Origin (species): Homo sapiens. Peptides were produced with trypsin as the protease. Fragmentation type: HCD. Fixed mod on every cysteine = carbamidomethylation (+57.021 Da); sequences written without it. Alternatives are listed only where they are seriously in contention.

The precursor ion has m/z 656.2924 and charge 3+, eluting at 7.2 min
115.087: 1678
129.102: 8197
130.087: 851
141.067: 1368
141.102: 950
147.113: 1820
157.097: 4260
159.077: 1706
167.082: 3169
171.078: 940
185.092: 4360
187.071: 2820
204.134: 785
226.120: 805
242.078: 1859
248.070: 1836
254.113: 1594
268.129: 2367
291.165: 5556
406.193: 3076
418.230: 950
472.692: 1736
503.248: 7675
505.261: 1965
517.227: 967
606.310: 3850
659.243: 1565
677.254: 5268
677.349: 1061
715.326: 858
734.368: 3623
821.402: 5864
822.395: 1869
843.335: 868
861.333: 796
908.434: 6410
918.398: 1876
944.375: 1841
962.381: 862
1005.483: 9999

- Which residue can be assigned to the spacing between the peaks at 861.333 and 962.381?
  Delta = 101.048; match: threonine (T) (residue mass 101.048).

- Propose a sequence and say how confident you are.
  ADDKSCPSTPSSGATVDSGK
Match confidence: 99%

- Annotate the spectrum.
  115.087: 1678 [n/a]
129.102: 8197 [y1-H2O+]
130.087: 851 [y1-NH3+]
141.067: 1368 [n/a]
141.102: 950 [n/a]
147.113: 1820 [y1+]
157.097: 4260 [int. PS-CO]
159.077: 1706 [a2+]
167.082: 3169 [int. PS-H2O]
171.078: 940 [n/a]
185.092: 4360 [int. PS]
187.071: 2820 [b2+]
204.134: 785 [y2+]
226.120: 805 [n/a]
242.078: 1859 [n/a]
248.070: 1836 [int. SC]
254.113: 1594 [n/a]
268.129: 2367 [n/a]
291.165: 5556 [y3+]
406.193: 3076 [y4+]
418.230: 950 [n/a]
472.692: 1736 [b9-H2O++]
503.248: 7675 [y11++]
505.261: 1965 [y5+]
517.227: 967 [b5+]
606.310: 3850 [y6+]
659.243: 1565 [b6-H2O+]
677.254: 5268 [b6+]
677.349: 1061 [y7+]
715.326: 858 [n/a]
734.368: 3623 [y8+]
821.402: 5864 [y9+]
822.395: 1869 [n/a]
843.335: 868 [b8-H2O+]
861.333: 796 [b8+]
908.434: 6410 [y10+]
918.398: 1876 [n/a]
944.375: 1841 [b9-H2O+]
962.381: 862 [b9+]
1005.483: 9999 [y11+]

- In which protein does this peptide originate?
  [F-actin]-monooxygenase MICAL3 (MICAL3, Q7RTP6), residues 1755 to 1774.

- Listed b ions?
  b2, b5, b6, b8 and b9.

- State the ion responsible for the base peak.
  The ion y11+ gives the peak at m/z 1005.483; it corresponds to the last 11 residues (PSSGATVDSGK), charge 1+.